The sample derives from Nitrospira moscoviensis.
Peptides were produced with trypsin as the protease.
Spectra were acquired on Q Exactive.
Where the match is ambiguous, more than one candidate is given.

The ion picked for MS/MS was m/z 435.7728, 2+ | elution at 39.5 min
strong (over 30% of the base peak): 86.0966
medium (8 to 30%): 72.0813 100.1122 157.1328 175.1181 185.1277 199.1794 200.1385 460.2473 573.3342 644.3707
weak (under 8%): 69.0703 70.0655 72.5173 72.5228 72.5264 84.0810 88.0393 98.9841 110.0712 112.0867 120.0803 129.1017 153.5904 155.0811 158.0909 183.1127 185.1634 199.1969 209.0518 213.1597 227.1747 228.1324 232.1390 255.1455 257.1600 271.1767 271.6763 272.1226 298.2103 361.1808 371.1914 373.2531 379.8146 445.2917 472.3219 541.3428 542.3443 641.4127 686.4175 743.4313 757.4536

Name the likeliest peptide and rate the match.
IAILVEGR, almost certain

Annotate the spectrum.
| m/z | ion |
|---|---|
| 86.0966 | Imm-L/I |
| 199.1794 | int(IL-CO) |
| 185.1277 | b2 |
| 573.3342 | y5 |
| 157.1328 | a2 |
| 72.0813 | Imm-V |
| 460.2473 | y4 |
| 175.1181 | y1 |
| 757.4536 | y7 |
| 232.1390 | y2 |
| 686.4175 | y6 |
| 227.1747 | int(IL) |
| 298.2103 | b3 |
| 361.1808 | y3 |
| 185.1634 | int(LV-CO) |
| 158.0909 | y1-NH3 |
| 213.1597 | int(LV) |
| 112.0867 | Imm-R-NH3 |

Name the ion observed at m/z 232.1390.
The m/z 232.1390 peak is y2, meaning the last 2 residues (GR), charge 1+.

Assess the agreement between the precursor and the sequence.
Theory gives m/z 435.7740; the error is then -2.8 ppm.